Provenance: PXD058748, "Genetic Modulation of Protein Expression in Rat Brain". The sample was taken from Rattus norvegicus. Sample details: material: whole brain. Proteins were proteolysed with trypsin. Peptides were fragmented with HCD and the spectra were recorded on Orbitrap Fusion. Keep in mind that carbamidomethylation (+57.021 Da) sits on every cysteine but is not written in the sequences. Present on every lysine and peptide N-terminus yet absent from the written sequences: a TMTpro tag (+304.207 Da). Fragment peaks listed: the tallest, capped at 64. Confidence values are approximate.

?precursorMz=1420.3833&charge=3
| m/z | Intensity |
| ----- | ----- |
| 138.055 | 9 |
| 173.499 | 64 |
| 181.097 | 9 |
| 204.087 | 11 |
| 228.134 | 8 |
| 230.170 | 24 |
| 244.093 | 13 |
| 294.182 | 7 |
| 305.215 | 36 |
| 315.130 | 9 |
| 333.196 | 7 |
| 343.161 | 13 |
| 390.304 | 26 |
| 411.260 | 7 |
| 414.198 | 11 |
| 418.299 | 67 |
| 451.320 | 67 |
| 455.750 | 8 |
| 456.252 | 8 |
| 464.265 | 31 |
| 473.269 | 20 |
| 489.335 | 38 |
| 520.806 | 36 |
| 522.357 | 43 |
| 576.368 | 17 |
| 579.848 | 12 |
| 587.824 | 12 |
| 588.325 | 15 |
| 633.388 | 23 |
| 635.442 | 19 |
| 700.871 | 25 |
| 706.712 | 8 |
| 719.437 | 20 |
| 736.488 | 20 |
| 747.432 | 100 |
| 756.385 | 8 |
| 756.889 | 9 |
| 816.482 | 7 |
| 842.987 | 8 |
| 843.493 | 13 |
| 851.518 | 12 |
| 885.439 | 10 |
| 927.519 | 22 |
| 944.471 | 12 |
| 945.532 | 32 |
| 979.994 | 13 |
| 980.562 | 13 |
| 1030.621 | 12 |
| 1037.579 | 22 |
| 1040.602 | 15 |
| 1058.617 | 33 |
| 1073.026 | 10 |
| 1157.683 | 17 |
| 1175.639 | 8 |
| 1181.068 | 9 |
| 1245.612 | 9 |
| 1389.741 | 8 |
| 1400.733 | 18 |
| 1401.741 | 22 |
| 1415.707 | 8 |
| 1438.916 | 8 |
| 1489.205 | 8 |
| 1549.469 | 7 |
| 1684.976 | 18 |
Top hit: LASGNPTIVQDAIVESSEGEATQQEPEHGEDTIAK, 0.99
Molecular formula: C168[13C]14H294N44[15N]4O68
Theoretical neutral mass: 4258.1374 Da
Matched intensity: 67%
Measured neutral mass: 4258.128 Da
Annotation:
mz,ion
228.134,int VQ
244.093,int QD
305.215,intact tag
315.130,int QDA
343.161,int VQD
390.304,a1
411.260,int PTIV
414.198,int VQDA
418.299,b1
451.320,y1
489.335,b2
522.357,y2
576.368,b3
587.824,y8 2+
588.325,y8 2+ iso1
633.388,b4
635.442,y3
700.871,y10 2+
719.437,a5
736.488,y4
747.432,b5
756.385,y11-H2O 2+
756.889,y11-H2O 2+ iso1
851.518,y5
927.519,b7-H2O
945.532,b7
980.562,y6
1030.621,a8
1037.579,y7
1040.602,b8-H2O
1058.617,b8
1157.683,b9
1400.733,y10
1401.741,y10 iso1